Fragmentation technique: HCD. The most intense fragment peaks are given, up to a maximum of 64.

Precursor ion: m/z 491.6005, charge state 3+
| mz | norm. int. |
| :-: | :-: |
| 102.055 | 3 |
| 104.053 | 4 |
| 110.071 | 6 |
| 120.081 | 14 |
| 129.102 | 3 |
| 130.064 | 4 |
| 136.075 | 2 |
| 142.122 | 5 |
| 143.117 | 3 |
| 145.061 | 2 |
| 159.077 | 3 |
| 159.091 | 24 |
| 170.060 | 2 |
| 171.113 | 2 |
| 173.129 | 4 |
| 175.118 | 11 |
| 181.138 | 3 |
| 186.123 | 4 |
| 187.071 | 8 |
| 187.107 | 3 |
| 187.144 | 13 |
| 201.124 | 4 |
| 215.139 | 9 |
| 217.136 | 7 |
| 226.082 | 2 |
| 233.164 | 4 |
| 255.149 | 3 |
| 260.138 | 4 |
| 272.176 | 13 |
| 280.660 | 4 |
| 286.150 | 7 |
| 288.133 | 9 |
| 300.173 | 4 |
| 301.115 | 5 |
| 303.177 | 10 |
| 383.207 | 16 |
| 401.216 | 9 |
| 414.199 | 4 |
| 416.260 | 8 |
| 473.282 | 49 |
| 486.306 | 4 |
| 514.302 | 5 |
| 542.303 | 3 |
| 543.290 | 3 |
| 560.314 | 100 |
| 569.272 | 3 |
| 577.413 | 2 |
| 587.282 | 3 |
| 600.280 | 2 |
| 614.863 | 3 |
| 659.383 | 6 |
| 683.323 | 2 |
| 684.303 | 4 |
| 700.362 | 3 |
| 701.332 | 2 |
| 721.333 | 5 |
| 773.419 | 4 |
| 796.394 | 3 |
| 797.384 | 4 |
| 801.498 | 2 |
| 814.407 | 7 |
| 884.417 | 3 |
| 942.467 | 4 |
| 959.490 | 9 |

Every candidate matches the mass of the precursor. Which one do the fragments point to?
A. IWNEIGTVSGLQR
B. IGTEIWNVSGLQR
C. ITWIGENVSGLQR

C, which is ITWIGENVSGLQR. The matched b and y ions number 9 for A, 12 for B and 14 for C.

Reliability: firm, 99%
Marked peaks: Imm-E at 102.055, int IG-CO at 143.117, int SG at 145.061, int GE-CO at 159.077, Imm-W at 159.091, int IG at 171.113, y1 at 175.118, int GE at 187.071, int VS at 187.107, a2 at 187.144, b2 at 215.139, int TW-CO at 260.138, y5^2 at 280.660, y2-NH3 at 286.150, int TW at 288.133, int GEN at 301.115, y2 at 303.177, b3-H2O at 383.207, b3 at 401.216, int IGEN at 414.199, y3 at 416.260, y4 at 473.282, a4 at 486.306, b4 at 514.302, y5-H2O at 542.303, y5-NH3 at 543.290, y5 at 560.314, y6 at 659.383, b6 at 700.362, y7 at 773.419, b7-H2O at 796.394, b7-NH3 at 797.384, b7 at 814.407, y9-NH3 at 942.467, y9 at 959.490